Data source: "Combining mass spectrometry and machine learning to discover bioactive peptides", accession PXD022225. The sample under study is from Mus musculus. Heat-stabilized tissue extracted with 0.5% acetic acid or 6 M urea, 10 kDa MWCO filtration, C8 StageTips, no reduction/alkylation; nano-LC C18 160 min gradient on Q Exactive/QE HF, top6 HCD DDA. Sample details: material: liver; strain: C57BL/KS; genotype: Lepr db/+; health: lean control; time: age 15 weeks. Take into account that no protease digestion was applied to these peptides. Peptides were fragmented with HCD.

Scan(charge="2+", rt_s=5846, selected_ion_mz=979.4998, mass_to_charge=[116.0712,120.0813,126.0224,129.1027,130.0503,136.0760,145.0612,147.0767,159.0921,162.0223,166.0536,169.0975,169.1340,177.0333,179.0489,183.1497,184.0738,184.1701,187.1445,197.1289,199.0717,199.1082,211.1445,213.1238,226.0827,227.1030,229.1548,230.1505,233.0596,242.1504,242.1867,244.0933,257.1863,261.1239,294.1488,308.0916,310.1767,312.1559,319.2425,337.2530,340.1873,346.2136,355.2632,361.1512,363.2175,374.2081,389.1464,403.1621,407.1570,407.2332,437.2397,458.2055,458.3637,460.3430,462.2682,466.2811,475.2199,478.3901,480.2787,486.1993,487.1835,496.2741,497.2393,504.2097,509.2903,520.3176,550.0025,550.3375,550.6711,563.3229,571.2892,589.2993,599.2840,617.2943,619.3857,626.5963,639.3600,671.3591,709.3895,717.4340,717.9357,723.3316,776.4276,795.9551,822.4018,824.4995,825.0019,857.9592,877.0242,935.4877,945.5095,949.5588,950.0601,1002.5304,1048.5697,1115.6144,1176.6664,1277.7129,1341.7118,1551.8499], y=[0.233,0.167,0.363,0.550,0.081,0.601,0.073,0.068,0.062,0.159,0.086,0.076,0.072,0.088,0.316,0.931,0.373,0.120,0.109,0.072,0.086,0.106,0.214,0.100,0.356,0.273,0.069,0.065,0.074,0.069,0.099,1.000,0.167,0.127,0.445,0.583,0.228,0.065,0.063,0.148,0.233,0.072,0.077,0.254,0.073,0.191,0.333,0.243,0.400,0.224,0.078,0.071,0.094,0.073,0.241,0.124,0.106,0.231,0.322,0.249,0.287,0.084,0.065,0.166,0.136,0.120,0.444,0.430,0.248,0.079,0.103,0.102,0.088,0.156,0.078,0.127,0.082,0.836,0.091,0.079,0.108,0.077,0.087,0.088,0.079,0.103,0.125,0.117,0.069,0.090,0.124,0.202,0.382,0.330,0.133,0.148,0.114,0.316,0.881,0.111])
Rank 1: ENYPIPELGPNDVLLKM(ox) [secure, 99%]
Chemical formula: C88H140N20O28S | Matched intensity: 41% | Protein: Sorbitol dehydrogenase (Sord, Q64442) | Position in protein: 23-39 | Organism: Mus musculus | Residues whose order the peaks leave open: E1-N2, P6-E7, P10-D12
Marked peaks:
m/z 166.0536: y1
m/z 294.1488: y2
m/z 407.2332: y3
m/z 520.3176: y4
m/z 619.3857: y5
m/z 945.5095: y8
m/z 1002.5304: y9
m/z 1115.6144: y10
m/z 1341.7118: y12
m/z 671.3591: y12^2+
m/z 1551.8499: y14
m/z 776.4276: y14^2+
m/z 857.9592: y15^2+
m/z 244.0933: b2
m/z 407.1570: b3
m/z 504.2097: b4
m/z 617.2943: b5
m/z 230.1505: y2-CH4SO
m/z 1277.7129: y12-CH4SO
m/z 639.3600: y12-CH4SO^2+
m/z 226.0827: b2-H2O
m/z 389.1464: b3-H2O
m/z 486.1993: b4-H2O
m/z 487.1835: b4-NH3
m/z 599.2840: b5-H2O
m/z 589.2993: a5
m/z 340.1873: int. IPE
m/z 374.2081: int. YPI
m/z 437.2397: int. PIPE
m/z 136.0760: Imm-Y